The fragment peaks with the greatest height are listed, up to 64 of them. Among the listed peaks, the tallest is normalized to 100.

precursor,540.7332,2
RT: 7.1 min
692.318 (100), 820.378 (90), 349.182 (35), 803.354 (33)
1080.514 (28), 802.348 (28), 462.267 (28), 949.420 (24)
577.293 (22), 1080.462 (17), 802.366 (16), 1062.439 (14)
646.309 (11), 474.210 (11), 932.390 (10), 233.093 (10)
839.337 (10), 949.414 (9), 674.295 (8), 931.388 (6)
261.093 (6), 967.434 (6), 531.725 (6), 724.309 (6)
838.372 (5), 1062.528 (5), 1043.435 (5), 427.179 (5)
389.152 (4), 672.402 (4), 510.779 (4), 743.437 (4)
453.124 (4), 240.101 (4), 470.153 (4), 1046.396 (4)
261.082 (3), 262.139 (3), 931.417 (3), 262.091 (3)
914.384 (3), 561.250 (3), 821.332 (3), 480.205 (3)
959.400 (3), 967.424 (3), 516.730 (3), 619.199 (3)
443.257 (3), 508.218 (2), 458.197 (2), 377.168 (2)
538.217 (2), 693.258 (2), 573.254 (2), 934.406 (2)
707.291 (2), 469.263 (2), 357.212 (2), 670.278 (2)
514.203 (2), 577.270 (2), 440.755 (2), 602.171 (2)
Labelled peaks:
692.318,y6
820.378,y7
349.182,y3
803.354,y7-NH3
462.267,y4
949.420,y8
577.293,y5
1080.462,parent
802.366,y7-H2O
932.390,y8-NH3
233.093,a2
261.093,b2
531.725,parent-H2O^2+
389.152,b3
931.417,y8-H2O
619.199,b5
602.171,b5-NH3
Suggested sequence: MEQN[+0.9840]DISSR (99%)
Modifications: deamidation on N4
Chemical formula: C41H69N13O19S
Mass error: -3.2 ppm
Intensity explained: 62%
Protein match: Phosphoribosyl-AMP cyclohydrolase (hisI, B2UPH1)
Protein positions: 1-9
Taxon: Akkermansia muciniphila
Measured neutral mass: 1079.452 Da
Order not shown by the fragments: S7-R9

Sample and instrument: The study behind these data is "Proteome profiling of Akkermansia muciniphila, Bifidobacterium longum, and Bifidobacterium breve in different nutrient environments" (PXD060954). Organism: Akkermansia muciniphila ATCC BAA-835. Digestion protease: trypsin. Acquisition was done on timsTOF Pro.